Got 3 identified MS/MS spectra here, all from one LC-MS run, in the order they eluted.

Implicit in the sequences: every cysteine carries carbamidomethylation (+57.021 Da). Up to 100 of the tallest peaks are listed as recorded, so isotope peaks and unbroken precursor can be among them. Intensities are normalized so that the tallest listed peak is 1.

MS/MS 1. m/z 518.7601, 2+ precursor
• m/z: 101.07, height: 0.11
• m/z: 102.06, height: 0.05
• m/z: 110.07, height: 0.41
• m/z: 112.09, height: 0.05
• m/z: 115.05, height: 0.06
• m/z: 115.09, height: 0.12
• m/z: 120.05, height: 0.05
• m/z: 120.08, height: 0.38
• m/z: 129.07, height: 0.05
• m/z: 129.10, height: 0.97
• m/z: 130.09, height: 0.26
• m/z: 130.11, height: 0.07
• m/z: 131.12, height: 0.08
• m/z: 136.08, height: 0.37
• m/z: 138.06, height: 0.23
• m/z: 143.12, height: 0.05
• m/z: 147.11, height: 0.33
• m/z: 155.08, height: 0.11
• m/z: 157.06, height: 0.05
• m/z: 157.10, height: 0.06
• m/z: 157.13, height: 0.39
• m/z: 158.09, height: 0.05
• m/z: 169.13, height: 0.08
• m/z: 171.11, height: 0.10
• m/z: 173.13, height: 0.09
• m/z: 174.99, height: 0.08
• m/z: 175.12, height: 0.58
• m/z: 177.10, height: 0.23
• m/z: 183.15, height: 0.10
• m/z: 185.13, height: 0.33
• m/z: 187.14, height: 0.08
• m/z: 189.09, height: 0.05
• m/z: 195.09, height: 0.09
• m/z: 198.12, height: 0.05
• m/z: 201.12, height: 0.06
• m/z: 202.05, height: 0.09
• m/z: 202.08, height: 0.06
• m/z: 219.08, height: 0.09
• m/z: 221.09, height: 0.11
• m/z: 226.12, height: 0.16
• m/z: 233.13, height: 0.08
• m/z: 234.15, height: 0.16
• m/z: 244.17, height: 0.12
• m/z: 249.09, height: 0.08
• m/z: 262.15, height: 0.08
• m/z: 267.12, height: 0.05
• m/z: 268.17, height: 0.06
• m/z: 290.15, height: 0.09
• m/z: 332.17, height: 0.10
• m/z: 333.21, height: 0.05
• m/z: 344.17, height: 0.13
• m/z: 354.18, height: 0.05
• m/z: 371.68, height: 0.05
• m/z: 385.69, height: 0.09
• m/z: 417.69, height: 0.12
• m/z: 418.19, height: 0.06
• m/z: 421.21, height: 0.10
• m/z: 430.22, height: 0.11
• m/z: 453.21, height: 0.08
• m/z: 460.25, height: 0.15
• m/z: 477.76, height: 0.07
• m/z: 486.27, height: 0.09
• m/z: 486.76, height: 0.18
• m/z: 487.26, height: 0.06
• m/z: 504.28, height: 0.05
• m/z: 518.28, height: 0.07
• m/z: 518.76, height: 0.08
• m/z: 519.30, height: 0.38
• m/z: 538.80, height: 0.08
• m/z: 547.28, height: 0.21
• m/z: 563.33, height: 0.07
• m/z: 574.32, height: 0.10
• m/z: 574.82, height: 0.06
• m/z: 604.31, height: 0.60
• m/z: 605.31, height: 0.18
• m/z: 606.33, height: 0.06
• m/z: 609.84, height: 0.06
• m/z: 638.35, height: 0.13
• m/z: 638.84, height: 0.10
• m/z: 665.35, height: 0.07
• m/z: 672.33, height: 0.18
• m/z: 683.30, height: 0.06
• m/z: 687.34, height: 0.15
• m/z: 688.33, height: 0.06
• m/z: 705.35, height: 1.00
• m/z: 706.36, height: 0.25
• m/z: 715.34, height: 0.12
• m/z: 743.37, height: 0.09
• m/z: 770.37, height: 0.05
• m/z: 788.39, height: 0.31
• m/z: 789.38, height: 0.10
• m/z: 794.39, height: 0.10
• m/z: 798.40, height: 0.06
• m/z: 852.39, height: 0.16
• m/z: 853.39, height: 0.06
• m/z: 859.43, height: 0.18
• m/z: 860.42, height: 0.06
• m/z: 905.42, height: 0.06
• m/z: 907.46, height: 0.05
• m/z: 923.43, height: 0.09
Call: LAM[Oxidation]TGSGIDR (confident, 99%)
Precursor error: +3.6 ppm; Protein match: Carnitine O-palmitoyltransferase 1, liver isoform (CPT1A, P50416)
Ions assigned: 112.09 is immonium R-NH3; 157.13 is a2; 158.09 is y1-NH3; 175.12 is y1; 185.13 is b2; 202.08 is int(GSG); 268.17 is b3-CH4SO; 290.15 is y2; 332.17 is b3; 344.17 is y7-H2O^2; 417.69 is y8-H2O^2; 418.19 is y8-H2O^2 iso1; 453.21 is y9-H2O^2; 460.25 is y4; 486.76 is precursor-CH4SO^2; 487.26 is precursor-CH4SO^2 iso1; 518.76 is precursor^2; 547.28 is y5; 604.31 is y6; 605.31 is y6 iso1; 687.34 is y7-H2O; 688.33 is y7-NH3; 705.35 is y7; 706.36 is y7 iso1; 788.39 is y8-CH4SO; 798.40 is b9-CH4SO; 852.39 is y8; 853.39 is y8 iso1; 859.43 is y9-CH4SO; 905.42 is y9-H2O; 923.43 is y9

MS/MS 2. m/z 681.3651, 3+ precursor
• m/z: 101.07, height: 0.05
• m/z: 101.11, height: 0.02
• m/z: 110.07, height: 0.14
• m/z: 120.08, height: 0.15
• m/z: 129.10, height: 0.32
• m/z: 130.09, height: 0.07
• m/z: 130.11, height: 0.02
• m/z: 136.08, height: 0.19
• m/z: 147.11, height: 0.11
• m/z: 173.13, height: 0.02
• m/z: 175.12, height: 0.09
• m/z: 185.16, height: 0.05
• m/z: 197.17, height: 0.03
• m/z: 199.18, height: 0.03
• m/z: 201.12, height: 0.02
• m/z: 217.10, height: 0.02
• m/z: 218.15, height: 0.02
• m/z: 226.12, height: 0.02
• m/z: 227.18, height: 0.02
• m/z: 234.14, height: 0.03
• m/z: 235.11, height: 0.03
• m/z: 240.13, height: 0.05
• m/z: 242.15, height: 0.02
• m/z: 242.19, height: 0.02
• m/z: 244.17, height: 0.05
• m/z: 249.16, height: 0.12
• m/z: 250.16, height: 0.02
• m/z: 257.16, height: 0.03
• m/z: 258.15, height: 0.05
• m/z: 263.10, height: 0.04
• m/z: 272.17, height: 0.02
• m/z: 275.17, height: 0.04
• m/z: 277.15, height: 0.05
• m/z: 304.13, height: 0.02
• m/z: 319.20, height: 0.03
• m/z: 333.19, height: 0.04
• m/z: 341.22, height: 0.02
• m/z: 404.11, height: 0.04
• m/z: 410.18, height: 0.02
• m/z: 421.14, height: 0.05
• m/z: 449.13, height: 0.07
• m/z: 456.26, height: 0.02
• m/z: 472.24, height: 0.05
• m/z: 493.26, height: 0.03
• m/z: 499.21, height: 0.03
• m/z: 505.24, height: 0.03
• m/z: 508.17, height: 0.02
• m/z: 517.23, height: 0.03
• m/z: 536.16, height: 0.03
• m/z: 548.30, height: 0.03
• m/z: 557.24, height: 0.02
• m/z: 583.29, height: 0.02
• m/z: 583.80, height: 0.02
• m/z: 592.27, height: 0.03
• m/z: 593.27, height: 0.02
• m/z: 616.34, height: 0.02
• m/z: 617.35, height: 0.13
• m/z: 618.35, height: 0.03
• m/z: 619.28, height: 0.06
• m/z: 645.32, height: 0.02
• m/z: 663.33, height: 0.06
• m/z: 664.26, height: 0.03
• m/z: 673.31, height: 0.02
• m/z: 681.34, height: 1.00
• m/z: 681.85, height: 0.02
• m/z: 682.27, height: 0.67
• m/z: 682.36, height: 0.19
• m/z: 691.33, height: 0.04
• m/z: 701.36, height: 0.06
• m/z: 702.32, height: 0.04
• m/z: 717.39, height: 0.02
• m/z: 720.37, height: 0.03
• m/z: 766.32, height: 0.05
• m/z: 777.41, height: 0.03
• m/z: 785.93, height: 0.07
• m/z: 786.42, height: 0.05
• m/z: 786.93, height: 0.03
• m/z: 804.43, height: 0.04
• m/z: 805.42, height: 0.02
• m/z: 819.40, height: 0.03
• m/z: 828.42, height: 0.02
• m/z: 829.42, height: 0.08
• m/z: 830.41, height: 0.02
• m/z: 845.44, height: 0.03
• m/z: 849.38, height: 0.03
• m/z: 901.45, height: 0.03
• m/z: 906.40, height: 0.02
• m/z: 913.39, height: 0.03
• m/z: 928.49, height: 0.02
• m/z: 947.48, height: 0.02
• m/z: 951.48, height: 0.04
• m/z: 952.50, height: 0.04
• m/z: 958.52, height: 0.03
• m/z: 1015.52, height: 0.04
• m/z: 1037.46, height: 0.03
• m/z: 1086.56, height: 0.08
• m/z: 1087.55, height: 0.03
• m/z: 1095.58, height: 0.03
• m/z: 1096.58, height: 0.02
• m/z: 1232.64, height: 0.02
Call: KIDDPLQHHLQNQSIQK (confident, 99%)
Precursor error: +1.5 ppm; Protein match: Zinc finger protein 615 (ZNF615, Q8N8J6)
Ions assigned: 101.07 is immonium Q; 101.11 is a1; 110.07 is immonium H; 129.10 is y1-H2O; 130.09 is y1-NH3; 130.11 is y1-H2O iso1; 147.11 is y1; 242.19 is b2; 257.16 is y2-H2O; 258.15 is y2-NH3; 275.17 is y2; 472.24 is b4; 548.30 is y9^2; 717.39 is y6; 720.37 is b12^2; 777.41 is y13-NH3^2; 785.93 is y13^2; 819.40 is b14-NH3^2; 828.42 is y7-NH3; 845.44 is y7; 947.48 is b8; 958.52 is y8; 1095.58 is y9; 1096.58 is y9 iso1; 1232.64 is y10
Probably co-isolated: YIASVQGSTPSPR (2+, m/z 681.85): 175.12 is y1; 272.17 is y2; 277.15 is b2; 456.26 is y4; 701.36 is y7; 829.42 is y8; 928.49 is y9; 1015.52 is y10; 1086.56 is y11

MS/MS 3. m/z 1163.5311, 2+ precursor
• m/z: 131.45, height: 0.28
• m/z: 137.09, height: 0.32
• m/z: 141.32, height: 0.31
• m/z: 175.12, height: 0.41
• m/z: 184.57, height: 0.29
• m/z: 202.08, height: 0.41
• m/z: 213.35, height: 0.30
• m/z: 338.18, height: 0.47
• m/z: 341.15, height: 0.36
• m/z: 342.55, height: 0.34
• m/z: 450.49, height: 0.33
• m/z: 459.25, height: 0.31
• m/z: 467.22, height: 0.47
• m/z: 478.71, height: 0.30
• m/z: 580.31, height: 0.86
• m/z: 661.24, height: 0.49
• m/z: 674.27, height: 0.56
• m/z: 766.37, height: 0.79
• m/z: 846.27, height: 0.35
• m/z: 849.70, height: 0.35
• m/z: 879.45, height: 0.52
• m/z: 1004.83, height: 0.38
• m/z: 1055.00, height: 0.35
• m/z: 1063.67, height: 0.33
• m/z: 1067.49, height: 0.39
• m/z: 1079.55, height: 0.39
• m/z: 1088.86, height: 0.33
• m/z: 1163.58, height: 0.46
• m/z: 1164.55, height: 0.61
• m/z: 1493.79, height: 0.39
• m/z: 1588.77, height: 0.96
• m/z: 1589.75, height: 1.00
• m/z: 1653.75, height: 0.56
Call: NSNEQTPEEM[Oxidation]ASLIADLEYR (fairly confident, 90%)
Precursor error: +2.0 ppm; Protein match: DNA ligase 4 (LIG4, P49917)
Ions assigned: 175.12 is y1; 202.08 is b2; 338.18 is y2; 467.22 is y3; 580.31 is y4; 661.24 is int(PEEM[Oxidation]AS); 674.27 is b6; 766.37 is y6; 879.45 is y7; 1079.55 is y9

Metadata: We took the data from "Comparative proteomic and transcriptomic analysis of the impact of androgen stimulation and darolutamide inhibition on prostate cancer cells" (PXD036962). Sample source (organism): Homo sapiens. VCaP cells lysed in 5% SDS, trypsin digestion (S-trap), high-pH reverse phase fractionation into 6 fractions, 2 h nanoLC-MS/MS on Q Exactive Plus, label-free quantification with MaxQuant. Recorded for this sample: strain: VCaP; material: prostate cancer cell line. The digestion used trypsin. Spectra were recorded on Q Exactive Plus using HCD fragmentation.